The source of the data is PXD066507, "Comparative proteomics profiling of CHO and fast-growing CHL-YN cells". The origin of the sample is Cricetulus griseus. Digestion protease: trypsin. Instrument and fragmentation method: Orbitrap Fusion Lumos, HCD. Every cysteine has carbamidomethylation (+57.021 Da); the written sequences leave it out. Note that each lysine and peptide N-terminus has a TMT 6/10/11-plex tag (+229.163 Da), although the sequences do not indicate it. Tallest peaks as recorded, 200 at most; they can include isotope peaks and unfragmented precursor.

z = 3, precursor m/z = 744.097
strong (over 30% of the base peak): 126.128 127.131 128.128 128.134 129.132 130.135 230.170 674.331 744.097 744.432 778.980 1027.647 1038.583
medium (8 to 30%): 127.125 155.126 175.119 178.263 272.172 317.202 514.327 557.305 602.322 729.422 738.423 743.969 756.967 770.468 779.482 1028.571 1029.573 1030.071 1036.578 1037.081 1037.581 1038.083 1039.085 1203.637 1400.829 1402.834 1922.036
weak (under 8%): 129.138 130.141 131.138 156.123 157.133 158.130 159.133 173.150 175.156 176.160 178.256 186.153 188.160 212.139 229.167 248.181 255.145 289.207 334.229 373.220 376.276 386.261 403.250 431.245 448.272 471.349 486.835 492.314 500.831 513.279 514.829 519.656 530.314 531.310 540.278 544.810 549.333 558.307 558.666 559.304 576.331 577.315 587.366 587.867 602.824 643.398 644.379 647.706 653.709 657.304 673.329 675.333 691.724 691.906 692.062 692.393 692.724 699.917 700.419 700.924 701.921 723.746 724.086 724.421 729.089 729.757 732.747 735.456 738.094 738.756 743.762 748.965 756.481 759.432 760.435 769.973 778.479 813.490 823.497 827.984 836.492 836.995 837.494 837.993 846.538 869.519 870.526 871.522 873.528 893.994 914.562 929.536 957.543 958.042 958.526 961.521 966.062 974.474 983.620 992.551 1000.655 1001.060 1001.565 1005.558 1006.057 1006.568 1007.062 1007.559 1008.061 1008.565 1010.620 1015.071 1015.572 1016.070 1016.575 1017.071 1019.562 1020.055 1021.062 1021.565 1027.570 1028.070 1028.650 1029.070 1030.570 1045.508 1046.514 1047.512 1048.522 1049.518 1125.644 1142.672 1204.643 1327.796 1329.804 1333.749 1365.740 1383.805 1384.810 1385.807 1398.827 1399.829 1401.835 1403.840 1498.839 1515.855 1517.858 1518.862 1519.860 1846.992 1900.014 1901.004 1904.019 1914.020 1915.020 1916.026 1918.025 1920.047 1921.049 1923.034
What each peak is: 175.12 y1 +R | 272.17 y2 +P | 373.22 y3 +T | 557.31 y5 +PS | 914.56 y6 +K | 1027.65 y7 +L | 514.33 y7++ | 1142.67 y8 +D | 778.98 y10++ +GK | 836.49 y11++ +N(deam) | 957.54 y13++ +NQ | 317.20 b1 +S | 431.25 b2 +N | 559.30 b3 +Q | 674.33 b4 +N(deam) | 544.81 b6++ +GK | 1203.64 b7 +D | 602.32 b7++ | 837.49 b9++ +LK | 929.54 b11++ +PS | 255.15 y2-NH3 | 540.28 y5-NH3 | 1010.62 y7-NH3 | 1125.64 y8-NH3 | 769.97 y10-H2O++ | 770.47 y10-NH3++ | 827.98 y11-NH3++ | 657.30 b4-NH3 | 289.21 a1 | 403.25 a2 | 531.31 a3 | 738.09 precursor-H2O+++ | 738.42 precursor-NH3+++ | 744.10 precursor+++ | 471.35 internal LK | 530.31 internal N(deam)GK | 643.40 internal GKDL | 230.17 whole tag | 126.13 reporter | 127.13 reporter | 127.13 reporter | 128.13 reporter | 128.13 reporter | 129.13 reporter | 129.14 reporter | 130.14 reporter | 130.14 reporter | 131.14 reporter | 514.83 y7++ isotope | 558.31 y5 isotope | 602.82 b7++ isotope | 675.33 b4 isotope | 738.76 precursor-NH3+++ isotope | 744.43 precursor+++ isotope | 779.48 y10++ isotope | 837.00 y11++ isotope | 837.99 b9++ isotope | 958.04 y13++ isotope | 1028.65 y7 isotope | 1204.64 b7 isotope
Interpretation: SNQN(deam)GKDLKPSTPR [99%]
Modified residues: deamidation on N4
Molecular formula: C87[13C]12H167N24[15N]3O30
Theoretical neutral mass: 2229.2686 Da
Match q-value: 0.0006
Neutral mass: 2229.269 Da
Order not fixed by the main ion series: G5-K6, P10-S11